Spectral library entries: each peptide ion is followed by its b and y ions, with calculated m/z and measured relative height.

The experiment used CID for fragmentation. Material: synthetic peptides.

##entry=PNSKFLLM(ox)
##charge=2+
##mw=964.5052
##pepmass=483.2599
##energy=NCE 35
质荷比 相对强度 归属
754.417 100.00 y6
800.466 96.00 b7
166.053 66.02 y1
279.137 50.98 y2
868.460 50.98 y7
212.103 39.99 b2
687.382 37.01 b6
392.221 22.00 y3
427.230 21.00 b4
400.737 18.99 b7²⁺
539.290 17.00 y4
667.385 16.00 y5
299.135 12.00 b3
574.298 10.00 b5
434.733 9.00 y7²⁺
377.712 5.00 y6²⁺
334.196 2.00 y5²⁺
344.195 1.00 b6²⁺
//

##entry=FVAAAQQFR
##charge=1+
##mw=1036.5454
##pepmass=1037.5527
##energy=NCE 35
质荷比 相对强度 归属
890.484 100.00 y8
791.416 41.99 y7
716.373 36.01 b7
720.379 34.01 y6
863.441 32.01 b8
460.255 28.00 b5
588.314 24.00 b6
649.342 21.00 y5
578.305 16.00 y4
389.218 15.00 b4
450.246 12.00 y3
322.187 9.00 y2
318.181 5.00 b3
//

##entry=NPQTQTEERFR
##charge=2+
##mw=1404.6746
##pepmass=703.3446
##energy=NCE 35
质荷比 相对强度 归属
607.331 100.00 y4
478.288 87.50 y3
646.323 83.35 y10²⁺
597.797 70.85 y9²⁺
322.187 66.65 y2
616.289 41.67 b10²⁺
1066.528 33.33 y8
533.767 25.00 y8²⁺
1231.570 25.00 b10
799.358 20.84 b7
928.401 20.84 b8
340.162 16.66 b3
441.209 16.66 b4
837.421 16.66 y6
569.268 12.50 b5
670.315 12.50 b6
1084.502 12.50 b9
368.690 8.33 y5²⁺
542.755 8.33 b9²⁺
965.480 8.33 y7
419.214 4.17 y6²⁺
736.374 4.17 y5
//

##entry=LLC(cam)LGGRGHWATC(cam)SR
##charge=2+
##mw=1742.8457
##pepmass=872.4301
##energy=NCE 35
质荷比 相对强度 归属
827.456 100.00 b8
974.426 54.98 y8
759.346 35.01 y13²⁺
780.346 33.01 y6
594.266 29.00 y5
770.434 29.00 b7
1150.594 24.00 b10
1221.631 24.00 b11
964.515 23.00 b9
917.405 22.00 y7
387.206 17.00 b3
523.229 14.00 y4
679.331 13.00 y12²⁺
785.374 12.00 b14²⁺
611.319 11.00 b11²⁺
1322.679 9.00 b12
1569.741 9.00 b14
622.789 8.00 y11²⁺
815.888 8.00 y14²⁺
422.182 7.00 y3
661.843 7.00 b12²⁺
575.801 6.00 b10²⁺
741.858 6.00 b13²⁺
262.151 4.00 y2
557.312 4.00 b5
614.333 4.00 b6
487.717 3.00 y8²⁺
414.231 2.00 b8²⁺
459.206 2.00 y7²⁺
482.761 2.00 b9²⁺
565.767 2.00 y9²⁺
1130.527 2.00 y9
1244.570 2.00 y11
500.290 1.00 b4
//

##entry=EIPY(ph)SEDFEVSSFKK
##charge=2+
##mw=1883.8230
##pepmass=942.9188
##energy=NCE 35
质荷比 相对强度 归属
821.855 100.00 y13²⁺
773.329 20.00 y12²⁺
971.520 10.00 y8
596.340 8.00 y5
914.318 7.00 b7
695.409 6.00 y6
824.451 5.00 y7
869.866 4.00 b14²⁺
878.398 4.00 y14²⁺
1086.547 4.00 y9
1302.621 4.00 y11
1190.429 3.00 b9
1289.497 3.00 b10
1642.704 3.00 y13
509.308 2.00 y4
543.777 2.00 y9²⁺
1061.386 2.00 b8
1545.651 2.00 y12
422.276 1.00 y3
486.263 1.00 y8²⁺
583.216 1.00 b4
670.248 1.00 b5
1215.589 1.00 y10
1738.725 1.00 b14
//

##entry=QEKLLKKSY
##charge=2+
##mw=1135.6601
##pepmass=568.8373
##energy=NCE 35
质荷比 相对强度 归属
478.300 100.00 b8²⁺
397.208 55.57 y3
440.287 44.43 y7²⁺
269.113 40.75 y2
879.566 40.75 y7
525.303 37.04 y4
638.387 29.64 y5
434.784 25.93 b7²⁺
751.471 25.93 y6
868.561 18.52 b7
740.466 14.82 b6
182.081 11.11 y1
499.287 11.11 b4
504.808 11.11 y8²⁺
612.372 11.11 b5
258.108 7.41 b2
386.203 7.41 b3
370.737 3.70 b6²⁺
955.594 3.70 b8
//

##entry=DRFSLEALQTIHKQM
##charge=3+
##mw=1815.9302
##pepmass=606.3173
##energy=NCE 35
质荷比 相对强度 归属
770.418 100.00 b13²⁺
819.400 60.01 b7
706.370 32.01 b12²⁺
757.403 28.00 y6
543.271 27.00 y4
748.362 27.00 b6
932.484 22.00 b8
834.447 18.99 b14²⁺
406.212 17.00 y3
581.299 14.00 b10²⁺
410.203 12.00 b7²⁺
656.355 12.00 y5
885.461 12.00 y7
535.295 11.00 y9²⁺
466.745 9.00 b8²⁺
619.320 9.00 b5
379.205 7.00 y6²⁺
278.117 6.00 y2
443.234 6.00 y7²⁺
499.776 6.00 y8²⁺
530.775 6.00 b9²⁺
1060.542 6.00 b9
1274.674 6.00 b11
272.135 4.00 b2
506.236 4.00 b4
773.408 4.00 y13²⁺
851.459 4.00 y14²⁺
1161.590 4.00 b10
328.681 3.00 y5²⁺
699.874 3.00 y12²⁺
374.685 2.00 b6²⁺
998.545 2.00 y8
419.204 1.00 b3
//

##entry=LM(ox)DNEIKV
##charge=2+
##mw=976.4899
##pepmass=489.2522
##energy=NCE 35
质荷比 相对强度 归属
430.713 100.00 b7²⁺
376.154 83.59 b3
717.378 52.25 y6
359.265 37.30 y3
732.323 29.86 b6
246.181 23.88 y2
261.127 22.39 b2
432.710 19.40 y7²⁺
619.239 17.91 b5
860.418 16.42 b7
602.351 8.95 y5
864.413 8.95 y7
244.658 2.98 y4²⁺
301.679 2.98 y5²⁺
//

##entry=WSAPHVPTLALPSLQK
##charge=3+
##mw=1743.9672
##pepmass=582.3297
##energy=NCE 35
质荷比 相对强度 归属
572.340 100.00 y5
530.782 27.00 b10²⁺
534.327 20.00 y10²⁺
685.424 14.00 y6
756.461 14.00 y7
736.435 13.00 y14²⁺
779.951 11.00 y15²⁺
286.674 9.00 y5²⁺
495.264 8.00 b9²⁺
1060.557 8.00 b10
678.336 7.00 b6
700.917 5.00 y13²⁺
799.938 5.00 b15²⁺
587.324 4.00 b11²⁺
989.520 4.00 b9
343.216 3.00 y6²⁺
475.287 3.00 y4
679.367 3.00 b13²⁺
876.436 3.00 b8
1067.646 3.00 y10
388.255 2.00 y3
435.276 2.00 y8²⁺
485.800 2.00 y9²⁺
652.390 2.00 y12²⁺
869.545 2.00 y8
1173.641 2.00 b11
274.119 1.00 b2
339.672 1.00 b6²⁺
378.734 1.00 y7²⁺
438.722 1.00 b8²⁺
//

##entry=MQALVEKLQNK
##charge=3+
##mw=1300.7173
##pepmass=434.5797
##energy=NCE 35
质荷比 相对强度 归属
521.816 100.00 y9²⁺
585.846 52.00 y10²⁺
260.106 11.00 b2
486.298 7.00 y8²⁺
502.298 3.00 y4
578.313 3.00 b10²⁺
261.156 2.00 y2
315.700 2.00 y5²⁺
331.143 2.00 b3
630.393 1.00 y5
759.436 1.00 y6
//